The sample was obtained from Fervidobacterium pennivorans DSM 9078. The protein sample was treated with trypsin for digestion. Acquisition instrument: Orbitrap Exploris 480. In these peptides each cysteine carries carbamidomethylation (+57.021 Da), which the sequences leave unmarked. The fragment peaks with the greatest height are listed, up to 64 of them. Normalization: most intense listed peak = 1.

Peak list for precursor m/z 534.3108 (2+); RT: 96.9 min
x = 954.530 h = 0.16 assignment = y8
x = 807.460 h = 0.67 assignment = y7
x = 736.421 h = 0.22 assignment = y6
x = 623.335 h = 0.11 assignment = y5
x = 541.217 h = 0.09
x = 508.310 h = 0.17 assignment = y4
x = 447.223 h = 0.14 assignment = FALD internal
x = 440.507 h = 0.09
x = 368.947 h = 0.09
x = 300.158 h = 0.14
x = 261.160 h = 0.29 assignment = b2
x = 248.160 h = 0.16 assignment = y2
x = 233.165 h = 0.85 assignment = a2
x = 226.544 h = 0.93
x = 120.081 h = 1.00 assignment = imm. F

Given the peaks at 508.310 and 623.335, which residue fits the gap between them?
With a residue mass of 115.027, aspartate (D) matches the gap of 115.025.

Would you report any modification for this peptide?
No reportable modification.

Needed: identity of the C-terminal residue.
Lysine (K).

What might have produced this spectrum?
LFALDFLTK
Confidence: 0.99

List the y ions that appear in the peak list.
y2, y4, y5, y6, y7 and y8.

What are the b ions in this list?
b2.

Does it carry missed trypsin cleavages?
There are none.

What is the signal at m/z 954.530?
Peak m/z 954.530 -> y8: the last 8 residues (FALDFLTK), charge 1+.